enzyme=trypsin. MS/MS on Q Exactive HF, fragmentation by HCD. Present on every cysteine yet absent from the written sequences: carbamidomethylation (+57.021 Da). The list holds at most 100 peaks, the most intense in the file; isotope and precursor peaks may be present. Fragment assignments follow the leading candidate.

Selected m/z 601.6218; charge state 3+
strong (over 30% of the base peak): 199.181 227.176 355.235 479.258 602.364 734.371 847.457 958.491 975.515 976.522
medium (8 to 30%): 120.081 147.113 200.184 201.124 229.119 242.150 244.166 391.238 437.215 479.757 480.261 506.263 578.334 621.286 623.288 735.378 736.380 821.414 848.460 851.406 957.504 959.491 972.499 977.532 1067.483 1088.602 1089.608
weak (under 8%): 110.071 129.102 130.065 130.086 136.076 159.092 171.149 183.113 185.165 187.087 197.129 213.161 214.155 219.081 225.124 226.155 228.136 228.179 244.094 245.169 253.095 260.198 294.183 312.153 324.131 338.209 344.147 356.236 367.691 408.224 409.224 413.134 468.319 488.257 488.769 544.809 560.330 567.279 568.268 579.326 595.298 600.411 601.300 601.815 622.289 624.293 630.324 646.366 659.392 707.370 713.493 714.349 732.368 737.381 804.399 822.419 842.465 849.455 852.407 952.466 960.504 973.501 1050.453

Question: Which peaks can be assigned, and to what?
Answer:
- 110.07: imm. H
- 120.08: imm. F
- 129.10: y1-18
- 130.09: y1-17
- 147.11: y1
- 159.09: imm. W
- 253.10: b2
- 294.18: y2
- 312.15: b5(2+)
- 324.13: b3
- 408.22: y3
- 437.22: b4
- 479.26: y4
- 480.26: y4 iso1
- 578.33: y5
- 595.30: a5
- 623.29: b5
- 624.29: b5 iso1
- 707.37: y6
- 804.40: y7-17
- 821.41: y7
- 822.42: y7 iso1
- 851.41: b7
- 852.41: b7 iso1
- 952.47: y8
- 1050.45: y9-17
- 1067.48: y9

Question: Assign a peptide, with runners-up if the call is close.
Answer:
- HDALWIDMNEVANFK [0.99]
Probable second peptide in the scan: IIQLLDDFPK, charge 2, m/z 601.35; its peaks: b2 227.18, y2 244.17, b3 355.24, b4 468.32, y4 506.26, y5 621.29, y6 734.37, y7 847.46, y8 975.52, y9 1088.60